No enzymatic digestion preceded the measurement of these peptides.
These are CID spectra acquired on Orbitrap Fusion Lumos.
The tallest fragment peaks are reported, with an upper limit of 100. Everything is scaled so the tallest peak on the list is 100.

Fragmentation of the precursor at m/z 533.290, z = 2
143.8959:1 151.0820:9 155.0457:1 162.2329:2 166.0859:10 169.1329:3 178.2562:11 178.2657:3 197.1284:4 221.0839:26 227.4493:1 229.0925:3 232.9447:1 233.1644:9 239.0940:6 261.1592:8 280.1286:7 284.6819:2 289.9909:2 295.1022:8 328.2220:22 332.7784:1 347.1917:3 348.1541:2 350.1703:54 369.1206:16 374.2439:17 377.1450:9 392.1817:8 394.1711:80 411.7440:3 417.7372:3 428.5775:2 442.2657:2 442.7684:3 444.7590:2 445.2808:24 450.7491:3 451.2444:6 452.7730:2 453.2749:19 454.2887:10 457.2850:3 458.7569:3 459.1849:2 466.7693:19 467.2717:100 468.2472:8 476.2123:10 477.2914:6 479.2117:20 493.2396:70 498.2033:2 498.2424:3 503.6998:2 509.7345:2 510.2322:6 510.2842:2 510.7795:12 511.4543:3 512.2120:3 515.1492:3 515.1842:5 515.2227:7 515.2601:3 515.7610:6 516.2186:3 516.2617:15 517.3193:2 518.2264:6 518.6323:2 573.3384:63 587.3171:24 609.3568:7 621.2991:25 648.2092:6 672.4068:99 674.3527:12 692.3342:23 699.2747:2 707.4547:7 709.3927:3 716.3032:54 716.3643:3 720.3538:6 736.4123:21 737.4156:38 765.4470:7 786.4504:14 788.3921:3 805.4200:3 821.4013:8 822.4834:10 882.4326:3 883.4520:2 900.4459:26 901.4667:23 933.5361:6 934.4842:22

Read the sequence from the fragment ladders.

The precursor appears at m/z 533.290 with charge 2+; its neutral mass is 1064.565 Da.

y fragments, read from the C-terminus, starting with one water and one proton (19.018):
y1 166.0859: +147.0681 = F
y2 280.1286: +114.0427 = N
y3 394.1711: +114.0425 = N
y4 493.2396: +99.0685 = V
y5 621.2991: +128.0595 = Q
y6 692.3342: +71.0351 = A
y7 805.4200: +113.0858 = L/I
Gap between the last y ion and the whole peptide (MH+): 260.15 = possibly F + L/I (order not shown)

b ladder from the N-terminus, baseline proton = 1.007:
b2 261.1592: +260.1519 = possibly F + L/I (order not shown)
b3 374.2439: +113.0847 = L/I
b4 445.2808: +71.0369 = A
b5 573.3384: +128.0576 = Q
b6 672.4068: +99.0684 = V
b7 786.4504: +114.0436 = N
Spacing between the final b ion and MH+ minus water: 261.11 = possibly F + N (order not shown)

From these steps alone: {260.1519}LAQVNNF. Any L could be I.

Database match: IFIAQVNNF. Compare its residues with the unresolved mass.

IF accounts for the 260.1519 gap (calc. 260.152).
Peptide mass: 1064.565 Da (calculated).

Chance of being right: 0.99
Interpreted peaks:
y1: 166.0859
a2: 233.1644
b2: 261.1592
y2: 280.1286
b3: 374.2439
y3-NH3: 377.1450
y3: 394.1711
b4: 445.2808
y4-NH3: 476.2123
y4: 493.2396
b5: 573.3384
y5: 621.2991
b6: 672.4068
y6: 692.3342
b7: 786.4504
y7-NH3: 788.3921
y7: 805.4200
Looks chimeric with: LPTFQSPEF (2+, m/z 533.27): y3 392.1817, y4 479.2117, b5 587.3171, b6 674.3527, b8 900.4459